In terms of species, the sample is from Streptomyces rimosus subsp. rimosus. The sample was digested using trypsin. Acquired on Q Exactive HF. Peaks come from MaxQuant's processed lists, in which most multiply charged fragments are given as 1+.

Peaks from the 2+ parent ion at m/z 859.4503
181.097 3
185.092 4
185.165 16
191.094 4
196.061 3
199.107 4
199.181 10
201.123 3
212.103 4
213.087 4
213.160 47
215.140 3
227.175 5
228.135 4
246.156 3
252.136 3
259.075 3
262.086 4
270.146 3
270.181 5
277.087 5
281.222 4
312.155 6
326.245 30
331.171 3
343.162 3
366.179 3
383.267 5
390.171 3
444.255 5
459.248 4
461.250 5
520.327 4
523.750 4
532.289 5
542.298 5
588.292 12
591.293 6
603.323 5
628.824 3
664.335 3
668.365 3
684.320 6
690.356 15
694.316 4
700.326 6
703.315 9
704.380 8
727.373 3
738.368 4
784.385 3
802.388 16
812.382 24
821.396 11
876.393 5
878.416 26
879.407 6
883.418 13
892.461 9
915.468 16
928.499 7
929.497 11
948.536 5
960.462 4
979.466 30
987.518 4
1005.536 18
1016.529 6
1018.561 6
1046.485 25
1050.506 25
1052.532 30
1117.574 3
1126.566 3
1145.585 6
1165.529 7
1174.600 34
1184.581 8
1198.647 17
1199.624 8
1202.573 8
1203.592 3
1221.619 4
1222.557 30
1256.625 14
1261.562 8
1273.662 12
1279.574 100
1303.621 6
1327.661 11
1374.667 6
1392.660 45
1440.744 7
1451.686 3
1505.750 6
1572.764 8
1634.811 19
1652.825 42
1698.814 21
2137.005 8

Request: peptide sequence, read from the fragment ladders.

With a charge of 2+, the precursor at m/z 859.4503 amounts to 1716.886 Da as a neutral molecule.

In the y series, reading runs from the C-terminus and begins at water plus a proton (19.018):
y2 246.156: +227.138 = a gap that fits A + R, or L/I + N, or Q + V (order open)
y4 461.250: +215.094 = a gap that fits N + T, or Q + S (order open)
y5 532.289: +71.039 = A
y6 603.323: +71.034 = A
y7 690.356: +87.033 = S
y8 821.396: +131.040 = M
y9 878.416: +57.020 = G
y10 979.466: +101.050 = T
y11 1050.506: +71.040 = A
y12 1165.529: +115.023 = D
y13 1222.557: +57.028 = G
y14 1279.574: +57.017 = G
y15 1392.660: +113.086 = L/I
y16 1505.750: +113.090 = L/I
Last y ion to whole peptide (MH+): 212.14 = a gap that fits L/I + V (order open)

b series, reading in from the N-terminus, initial value a proton (1.007):
b2 213.160: +212.153 = a gap that fits L/I + V (order open)
b3 326.245: +113.085 = L/I

Sequence with mass gaps: [212.153 Da]LLGGDATGMSAA[215.094 Da][227.138 Da]. Each L may be isoleucine.

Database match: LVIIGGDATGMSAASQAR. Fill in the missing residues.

212.153 Da is LV, whose residues add up to 212.152.
215.094 Da is SQ, whose residues add up to 215.091.
227.138 Da is AR, whose residues add up to 227.138.
Total: 1716.883 Da calculated, 1716.886 Da from the precursor.

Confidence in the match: firm
Labelled peaks:
185.165  a2
213.160  b2
228.135  int(IGG)
246.156  y2
326.245  b3
343.162  int(IGGD)
383.267  int(VIIG)
461.250  y4
532.289  y5
603.323  y6
690.356  y7
821.396  y8
878.416  y9
979.466  y10
1050.506  y11
1165.529  y12
1222.557  y13
1261.562  y14-H2O
1279.574  y14
1392.660  y15
1505.750  y16